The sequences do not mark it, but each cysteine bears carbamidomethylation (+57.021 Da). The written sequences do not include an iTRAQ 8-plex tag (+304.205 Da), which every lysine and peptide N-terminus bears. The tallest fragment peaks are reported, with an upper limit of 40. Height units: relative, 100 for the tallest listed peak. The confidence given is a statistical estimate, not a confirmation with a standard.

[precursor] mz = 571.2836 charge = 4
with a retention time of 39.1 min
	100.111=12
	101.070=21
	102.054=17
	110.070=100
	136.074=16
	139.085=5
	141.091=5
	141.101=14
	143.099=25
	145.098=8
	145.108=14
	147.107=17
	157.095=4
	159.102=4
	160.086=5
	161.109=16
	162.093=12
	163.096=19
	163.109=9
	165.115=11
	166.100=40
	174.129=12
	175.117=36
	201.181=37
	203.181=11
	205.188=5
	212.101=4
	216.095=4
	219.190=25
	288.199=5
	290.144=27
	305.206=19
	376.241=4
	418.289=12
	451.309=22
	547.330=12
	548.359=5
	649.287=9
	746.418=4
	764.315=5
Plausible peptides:
- LEQAHLQQEHDMLDDR (confidence 0.90)
Elemental formula: C88[13C]7H152N29[15N]O33S | Share of listed intensity explained: 41% | Backbone bonds with an ion: 7 of 15 | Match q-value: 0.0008 | Protein: LD27581p (Syx13, Q9VU45) | Residues: 178-193 | Taxon: Drosophila melanogaster | Precursor neutral mass: 2281.105 Da | Residues whose order the peaks leave open: Q3-A4, H5-H10, M12-D14
Peak identities: immonium H (110.070), y1+ (175.117), y2+ (290.144), immonium Q (101.070), whole tag (305.206), immonium E (102.054), b1+ (418.289), b2+ (547.330), y5+ (649.287), y6+ (764.315), b4+ (746.418)

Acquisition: The sample originates from Drosophila melanogaster. The protease here was trypsin. Measured on Q Exactive HF (HCD).